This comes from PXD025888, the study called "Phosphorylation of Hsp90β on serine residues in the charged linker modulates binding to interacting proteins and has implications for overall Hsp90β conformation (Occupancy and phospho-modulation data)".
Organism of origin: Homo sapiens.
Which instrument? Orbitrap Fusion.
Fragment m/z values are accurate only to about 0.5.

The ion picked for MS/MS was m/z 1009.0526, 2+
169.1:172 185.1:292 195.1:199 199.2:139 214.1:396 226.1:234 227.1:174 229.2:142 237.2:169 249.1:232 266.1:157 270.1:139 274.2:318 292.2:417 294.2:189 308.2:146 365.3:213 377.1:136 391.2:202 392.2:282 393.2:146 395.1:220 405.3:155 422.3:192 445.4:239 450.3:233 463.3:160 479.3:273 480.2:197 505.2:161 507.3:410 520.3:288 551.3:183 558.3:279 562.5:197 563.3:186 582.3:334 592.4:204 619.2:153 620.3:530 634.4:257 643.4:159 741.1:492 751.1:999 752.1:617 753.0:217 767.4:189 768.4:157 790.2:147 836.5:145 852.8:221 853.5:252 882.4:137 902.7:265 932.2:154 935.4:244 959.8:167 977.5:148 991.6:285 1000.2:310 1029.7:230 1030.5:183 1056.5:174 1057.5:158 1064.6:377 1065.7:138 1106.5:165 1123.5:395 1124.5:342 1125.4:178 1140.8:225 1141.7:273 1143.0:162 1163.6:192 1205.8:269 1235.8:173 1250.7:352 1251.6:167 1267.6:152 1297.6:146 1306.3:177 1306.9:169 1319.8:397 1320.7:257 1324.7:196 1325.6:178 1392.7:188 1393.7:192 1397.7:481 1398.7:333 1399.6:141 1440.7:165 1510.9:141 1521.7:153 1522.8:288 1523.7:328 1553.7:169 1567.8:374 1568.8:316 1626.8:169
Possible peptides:
#1 VNVHGIFSVSSASLVEVHK[+8.0142]: 99%
Chemical formula: C84[13C]6H145N23[15N]2O27; Monoisotopic mass: 2016.0884 Da; Precursor mass error: +1.1 ppm; Share of listed intensity explained: 33%; Bond coverage: 11 of 18; Taxon: Homo sapiens; Measured neutral mass: 2016.091 Da; Stretches of unproven order: V1-N2, V3-H4, S11-V15, H18-K19
Matched peaks:
* 292.2 = y2
* 391.2 = y3
* 520.3 = y4
* 977.5 = y9
* 1064.6 = y10
* 1163.6 = y11
* 582.3 = y11++
* 1250.7 = y12
* 1397.7 = y13
* 1510.9 = y14
* 1567.8 = y15
* 902.7 = y17++
* 214.1 = b2
* 450.3 = b4
* 507.3 = b5
* 620.3 = b6
* 767.4 = b7
* 1626.8 = b16
* 274.2 = y2-H2O
* 836.5 = b8-H2O
* 935.4 = b9-H2O
* 1267.6 = b13-H2O
* 422.3 = a4
* 479.3 = a5
* 592.4 = a6
* 1000.2 = parent-H2O++
* 1065.7 = y10 M+1
* 1251.6 = y12 M+1
* 1568.8 = y15 M+1